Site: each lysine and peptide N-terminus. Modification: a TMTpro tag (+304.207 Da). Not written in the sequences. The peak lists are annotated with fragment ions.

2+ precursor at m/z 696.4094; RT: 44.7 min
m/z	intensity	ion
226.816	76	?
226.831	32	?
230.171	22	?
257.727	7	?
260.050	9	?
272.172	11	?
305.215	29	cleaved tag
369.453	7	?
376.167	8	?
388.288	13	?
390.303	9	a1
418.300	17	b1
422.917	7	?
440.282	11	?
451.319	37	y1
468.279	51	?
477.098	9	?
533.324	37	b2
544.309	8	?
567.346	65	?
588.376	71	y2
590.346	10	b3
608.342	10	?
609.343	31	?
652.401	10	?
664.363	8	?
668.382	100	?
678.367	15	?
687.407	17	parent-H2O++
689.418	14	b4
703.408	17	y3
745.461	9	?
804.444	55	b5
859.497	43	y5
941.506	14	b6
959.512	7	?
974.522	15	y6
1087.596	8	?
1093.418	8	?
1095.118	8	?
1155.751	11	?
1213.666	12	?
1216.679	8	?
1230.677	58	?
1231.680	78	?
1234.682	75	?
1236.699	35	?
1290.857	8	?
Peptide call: IDGVDHK (prob. 0.99)
Modifications: only the fixed ones | Formula: C49[13C]14H104N12[15N]4O18 | Theoretical neutral mass: 1390.8066 Da | Explained intensity: 32% | Bond coverage: 6 of 6 | From protein: Probable acyl-CoA carboxylase alpha chain protein (Bd3577, Q6MHG8) | Position in protein: 7-13 | Species: Bdellovibrio bacteriovorus | Stretches of unproven order: none

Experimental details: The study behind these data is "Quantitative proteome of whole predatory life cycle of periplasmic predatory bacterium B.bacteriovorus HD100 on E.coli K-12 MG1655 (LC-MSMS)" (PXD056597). In terms of species, the sample is from Bdellovibrio bacteriovorus HD100. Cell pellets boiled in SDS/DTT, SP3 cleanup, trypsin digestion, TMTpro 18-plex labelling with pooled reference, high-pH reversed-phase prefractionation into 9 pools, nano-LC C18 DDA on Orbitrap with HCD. Sample conditions: strain: HD100 and K-12 MG1655; material: cell pellet; genotype: wild type; medium: Ca/HEPES buffer. The peptides result from digestion with trypsin. These spectra were measured on Orbitrap Fusion Lumos.